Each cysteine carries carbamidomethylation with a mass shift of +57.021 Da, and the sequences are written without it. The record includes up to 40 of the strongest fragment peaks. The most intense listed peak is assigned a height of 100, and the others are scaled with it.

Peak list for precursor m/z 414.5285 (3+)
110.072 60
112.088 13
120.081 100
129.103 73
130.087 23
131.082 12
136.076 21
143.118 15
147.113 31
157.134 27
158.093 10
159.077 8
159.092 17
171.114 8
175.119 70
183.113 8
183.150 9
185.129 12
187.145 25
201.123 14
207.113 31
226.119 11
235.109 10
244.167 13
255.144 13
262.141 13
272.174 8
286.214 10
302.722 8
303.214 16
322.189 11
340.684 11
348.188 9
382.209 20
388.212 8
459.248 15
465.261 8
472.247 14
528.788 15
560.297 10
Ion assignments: y1 +R at 175.119, y2 +F at 322.189, y3 +H at 459.248, y4 +T at 560.297, b2 +AS at 159.077, y1-NH3 at 158.093, a2 at 131.082, H immonium at 110.072, R-NH3 immonium at 112.088, F immonium at 120.081
First choice: ASFDNFTHFR
Probability: 0.99
Molecular formula: C57H76N16O16
Calculated mass: 1240.5625 Da
Backbone bonds with an ion: 5 of 9
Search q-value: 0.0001
Precursor neutral mass: 1240.564 Da

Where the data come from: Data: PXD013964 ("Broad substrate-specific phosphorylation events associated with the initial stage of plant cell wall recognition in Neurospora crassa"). The sample is from Neurospora crassa. Conditions of this sample: strain: FGSC 2489; genotype: wild type; medium: Vogel's salts, pre-grown on 2% sucrose; treatment: glucomannodextrins; dose: 2 mM; time: 2 minute; extract: IMAC phosphopeptide enrichment. Proteins were proteolysed with trypsin. Acquired on Q Exactive.